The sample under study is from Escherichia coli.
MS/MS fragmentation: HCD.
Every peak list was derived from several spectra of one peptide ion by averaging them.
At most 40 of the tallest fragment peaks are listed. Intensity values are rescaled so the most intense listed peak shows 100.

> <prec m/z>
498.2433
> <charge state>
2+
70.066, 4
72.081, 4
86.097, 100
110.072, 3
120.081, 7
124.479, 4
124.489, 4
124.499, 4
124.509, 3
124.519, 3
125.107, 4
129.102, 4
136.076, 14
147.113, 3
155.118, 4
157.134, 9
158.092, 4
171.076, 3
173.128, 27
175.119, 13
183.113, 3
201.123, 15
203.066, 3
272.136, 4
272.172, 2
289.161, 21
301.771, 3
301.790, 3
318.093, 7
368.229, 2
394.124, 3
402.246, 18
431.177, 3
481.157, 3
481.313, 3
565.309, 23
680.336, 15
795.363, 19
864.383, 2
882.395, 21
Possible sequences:
1) LSDDYIGGR (0.99)
Modified residues: none; Formula: C42H66N12O16; Source protein: Putative beta-xylosidase (yagH, P77713); Order taken from the database: none
Peak annotations: L/I immonium 86.097 | Y immonium 136.076 | y1-NH3 158.092 | a2 173.128 | y1 175.119 | b2-H2O 183.113 | b2 201.123 | internal SD 203.066 | y3-NH3 272.136 | y3 289.161 | internal SDD 318.093 | internal DDY 394.124 | y4 402.246 | b4 431.177 | internal SDDY 481.157 | y5 565.309 | y6 680.336 | y7 795.363 | y8-H2O 864.383 | y8 882.395